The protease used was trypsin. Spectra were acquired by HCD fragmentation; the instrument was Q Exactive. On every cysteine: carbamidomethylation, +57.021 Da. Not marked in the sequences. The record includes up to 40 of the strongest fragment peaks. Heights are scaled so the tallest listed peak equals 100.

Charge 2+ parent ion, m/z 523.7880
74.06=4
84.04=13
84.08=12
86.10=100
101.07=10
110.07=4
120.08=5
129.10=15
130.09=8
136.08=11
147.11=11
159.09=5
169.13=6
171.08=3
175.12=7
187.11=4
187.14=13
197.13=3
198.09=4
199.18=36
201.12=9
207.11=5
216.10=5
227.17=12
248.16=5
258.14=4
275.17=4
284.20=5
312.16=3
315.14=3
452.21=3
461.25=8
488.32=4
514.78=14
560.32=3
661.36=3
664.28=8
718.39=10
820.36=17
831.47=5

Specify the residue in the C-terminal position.
Lysine, K.

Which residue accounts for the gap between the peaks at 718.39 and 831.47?
It works out to 113.08, which fits leucine or isoleucine (L/I) (residue mass 113.08).

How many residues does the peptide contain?
Number of residues: 9.

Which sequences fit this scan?
QSLGTVWQK
Estimated confidence: 90%
Other candidates: none

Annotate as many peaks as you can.
* 147.11 = y1+
* 275.17 = y2+
* 461.25 = y3+
* 560.32 = y4+
* 661.36 = y5+
* 718.39 = y6+
* 831.47 = y7+
* 216.10 = b2+
* 129.10 = y1-H2O+
* 130.09 = y1-NH3+
* 258.14 = y2-NH3+
* 198.09 = b2-H2O+
* 312.16 = b3-NH3+
* 101.07 = a1+
* 514.78 = parent-H2O++
* 201.12 = internal-SL
* 315.14 = internal-WQ
* 74.06 = immonium T
* 84.04 = immonium Q-NH3
* 84.08 = immonium K-NH3
* 86.10 = immonium L/I
* 159.09 = immonium W

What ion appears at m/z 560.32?
The signal at m/z 560.32 is annotated y4+: the last 4 residues (VWQK), charge 1+.